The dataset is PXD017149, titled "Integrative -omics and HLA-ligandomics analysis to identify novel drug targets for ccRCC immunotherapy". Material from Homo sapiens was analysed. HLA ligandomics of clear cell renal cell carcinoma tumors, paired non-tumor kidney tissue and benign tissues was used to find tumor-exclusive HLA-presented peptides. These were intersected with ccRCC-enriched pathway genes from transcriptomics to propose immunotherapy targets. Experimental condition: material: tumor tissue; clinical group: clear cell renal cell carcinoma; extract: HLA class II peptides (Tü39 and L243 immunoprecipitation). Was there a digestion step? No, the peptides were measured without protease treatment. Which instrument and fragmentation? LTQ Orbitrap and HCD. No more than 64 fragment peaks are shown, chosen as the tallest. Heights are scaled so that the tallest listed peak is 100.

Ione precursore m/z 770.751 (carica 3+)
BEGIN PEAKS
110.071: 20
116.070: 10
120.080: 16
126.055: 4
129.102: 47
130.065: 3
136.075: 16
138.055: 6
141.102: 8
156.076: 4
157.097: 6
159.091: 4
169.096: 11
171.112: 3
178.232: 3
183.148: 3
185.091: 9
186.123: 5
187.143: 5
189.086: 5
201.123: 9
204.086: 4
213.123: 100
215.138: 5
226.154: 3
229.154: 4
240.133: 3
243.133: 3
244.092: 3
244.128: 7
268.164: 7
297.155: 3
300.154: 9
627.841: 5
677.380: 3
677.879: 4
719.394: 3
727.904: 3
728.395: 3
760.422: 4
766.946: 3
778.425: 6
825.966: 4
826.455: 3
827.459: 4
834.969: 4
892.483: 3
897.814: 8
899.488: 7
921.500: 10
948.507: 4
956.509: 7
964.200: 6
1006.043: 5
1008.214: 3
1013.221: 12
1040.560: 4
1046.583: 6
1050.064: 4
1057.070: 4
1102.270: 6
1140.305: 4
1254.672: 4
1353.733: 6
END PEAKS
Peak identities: 213.123 = y2, 116.070 = y1, 300.154 = y3, 244.128 = b2, 899.488 = b8, 956.509 = b18++, 1353.733 = b13, 778.425 = b15++, 627.841 = b12++, 1006.043 = b19++, 834.969 = b16++, 677.879 = b13++ isotope, 1254.672 = b12, 825.966 = b16-H2O++, 1040.560 = b20-H2O++, 727.904 = b14++, 826.455 = b16-NH3++, 719.394 = b14-NH3++, 297.155 = int PAQ, 677.380 = b13++
Rank 1: KDTLTSRPAQGVVTTLENVSPP
Reliability: confident
Modified residues: none
Elemental formula: C99H168N28O35
Explained intensity: 39%
Bonds covered: 11 of 21
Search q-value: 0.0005
Residues the ladder does not order: K1-D2, T3-P8, A9-V12, E17-N18